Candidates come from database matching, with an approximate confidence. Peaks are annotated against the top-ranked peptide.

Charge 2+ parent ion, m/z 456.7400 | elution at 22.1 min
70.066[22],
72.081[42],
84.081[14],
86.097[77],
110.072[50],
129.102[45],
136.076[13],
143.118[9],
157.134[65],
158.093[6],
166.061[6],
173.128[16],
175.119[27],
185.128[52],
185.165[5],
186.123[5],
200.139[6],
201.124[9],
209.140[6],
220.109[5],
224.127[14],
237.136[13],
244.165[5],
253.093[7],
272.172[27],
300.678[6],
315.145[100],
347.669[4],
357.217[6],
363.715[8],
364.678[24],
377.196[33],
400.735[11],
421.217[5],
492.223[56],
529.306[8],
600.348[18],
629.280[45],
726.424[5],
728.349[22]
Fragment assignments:
immonium V 72.081
immonium L/I 86.097
immonium H 110.072
a2+ 157.134
y1-NH3+ 158.093
y1+ 175.119
b2+ 185.128
int(VH-CO) 209.140
int(VH) 237.136
int(HD) 253.093
y5++ 315.145
y6++ 364.678
y3+ 377.196
y7++ 421.217
y4+ 492.223
y5+ 629.280
y6+ 728.349
Assignment: ALVHDAMR (99%)
Modified residues: none
Chemical formula: C38H65N13O11S
Error: +0.8 ppm
Matched intensity: 70%
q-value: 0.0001
Source protein: SDR family NAD(P)-dependent oxidoreductase (OGH68_04265, A0ABY6I1P9)
Location: 201-208
Neutral mass: 911.465 Da
Residues whose order the peaks leave open: A6-M7

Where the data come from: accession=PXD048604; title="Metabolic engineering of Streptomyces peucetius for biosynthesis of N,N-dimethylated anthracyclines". Sample organism: Streptomyces peucetius subsp. caesius. Protein cleavage by trypsin. The peptide ions were fragmented by HCD; the mass spectrometer was Q Exactive HF.